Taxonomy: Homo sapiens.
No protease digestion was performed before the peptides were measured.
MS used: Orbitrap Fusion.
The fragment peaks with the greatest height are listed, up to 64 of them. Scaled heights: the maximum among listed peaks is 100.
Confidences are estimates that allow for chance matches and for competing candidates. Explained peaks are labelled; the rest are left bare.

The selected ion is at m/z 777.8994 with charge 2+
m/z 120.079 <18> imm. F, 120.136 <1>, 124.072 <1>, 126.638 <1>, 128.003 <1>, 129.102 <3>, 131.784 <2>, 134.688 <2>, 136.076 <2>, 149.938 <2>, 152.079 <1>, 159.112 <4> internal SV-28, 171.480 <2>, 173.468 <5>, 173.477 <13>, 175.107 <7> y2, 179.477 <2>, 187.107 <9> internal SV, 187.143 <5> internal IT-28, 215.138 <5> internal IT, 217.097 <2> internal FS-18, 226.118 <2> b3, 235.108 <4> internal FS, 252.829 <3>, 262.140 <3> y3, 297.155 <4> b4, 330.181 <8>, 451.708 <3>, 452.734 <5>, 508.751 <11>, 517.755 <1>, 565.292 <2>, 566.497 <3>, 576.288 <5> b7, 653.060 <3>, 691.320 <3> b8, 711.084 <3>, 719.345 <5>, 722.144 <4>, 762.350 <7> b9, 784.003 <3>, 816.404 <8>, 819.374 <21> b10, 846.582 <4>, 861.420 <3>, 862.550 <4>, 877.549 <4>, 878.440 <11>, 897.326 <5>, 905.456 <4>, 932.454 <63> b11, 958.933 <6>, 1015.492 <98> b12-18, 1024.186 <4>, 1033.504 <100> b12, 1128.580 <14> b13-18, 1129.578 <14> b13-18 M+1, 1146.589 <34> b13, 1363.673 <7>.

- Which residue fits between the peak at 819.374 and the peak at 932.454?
  A residue mass of 113.084, that of leucine or isoleucine (L/I), matches the observed gap of 113.080.

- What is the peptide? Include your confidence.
  GPAAAAHDAGITIFSVG (secure)

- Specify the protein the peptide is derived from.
  Cochlin (COCH, O43405), residues 484 to 500.

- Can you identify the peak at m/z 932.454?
  The peak at m/z 932.454 is the ion b11, which here means the first 11 residues (GPAAAAHDAGI), charge 1+.

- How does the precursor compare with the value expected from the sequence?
  +0.3 ppm, based on a calculated m/z of 777.8992.

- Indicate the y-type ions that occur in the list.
  y2 and y3.